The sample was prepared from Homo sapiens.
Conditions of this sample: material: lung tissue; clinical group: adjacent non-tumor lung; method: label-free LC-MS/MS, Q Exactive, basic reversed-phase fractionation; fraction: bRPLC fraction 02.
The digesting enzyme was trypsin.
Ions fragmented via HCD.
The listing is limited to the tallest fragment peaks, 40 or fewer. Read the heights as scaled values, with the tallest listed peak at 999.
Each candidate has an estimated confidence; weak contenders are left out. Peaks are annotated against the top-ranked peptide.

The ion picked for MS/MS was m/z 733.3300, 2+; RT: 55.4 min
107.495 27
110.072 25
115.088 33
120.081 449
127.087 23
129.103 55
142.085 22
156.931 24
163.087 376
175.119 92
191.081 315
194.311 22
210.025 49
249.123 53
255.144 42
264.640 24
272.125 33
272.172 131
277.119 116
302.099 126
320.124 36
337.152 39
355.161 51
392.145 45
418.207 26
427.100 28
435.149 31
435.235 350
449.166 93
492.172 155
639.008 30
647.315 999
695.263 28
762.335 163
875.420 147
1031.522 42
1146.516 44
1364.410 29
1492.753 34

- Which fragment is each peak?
  y_5 (647.32), imm. F (120.08), a_1 (163.09), y_3 (435.24), b_1 (191.08), y_6 (762.34), b_4 (492.17), y_7 (875.42), y_2 (272.17), internal EDG (302.10), y_1 (175.12), y_9 (1031.52), y_2-NH3 (255.14), b_2 (320.12), internal DGV (272.13), b_3 (435.15), y_3-NH3 (418.21)

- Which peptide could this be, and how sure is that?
  (carb)-FEDGVLDPDYPR
Confidence: 99%

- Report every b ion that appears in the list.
  b1, b2, b3 and b4.

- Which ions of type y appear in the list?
  y1, y2, y3, y5, y6, y7 and y9.

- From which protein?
  Vitronectin (VTN, P04004), residues 230 to 241.

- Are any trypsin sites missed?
  It has none.